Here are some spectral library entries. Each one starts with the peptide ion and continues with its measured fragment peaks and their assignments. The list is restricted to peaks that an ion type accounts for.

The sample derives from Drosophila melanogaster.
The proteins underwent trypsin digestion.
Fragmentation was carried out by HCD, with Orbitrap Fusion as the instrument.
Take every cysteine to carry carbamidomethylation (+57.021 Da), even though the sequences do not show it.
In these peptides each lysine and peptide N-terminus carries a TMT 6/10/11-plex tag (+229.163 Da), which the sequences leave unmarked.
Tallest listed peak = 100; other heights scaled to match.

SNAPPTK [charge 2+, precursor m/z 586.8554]
230.170; I=52 "whole tag",
289.206; I=6 "a1+",
317.202; I=19 "b1+",
336.218; I=6 "y4++",
376.274; I=24 "y1+",
403.250; I=14 "a2+",
431.244; I=52 "b2+",
474.286; I=35 "a3+",
502.283; I=49 "b3+",
574.375; I=40 "y3+",
577.851; I=8 "p-H2O++",
599.335; I=9 "b4+",
671.428; I=100 "y4+",
742.466; I=12 "y5+",
797.437; I=6 "b6+",
856.503; I=9 "y6+"
Probability correct: 99%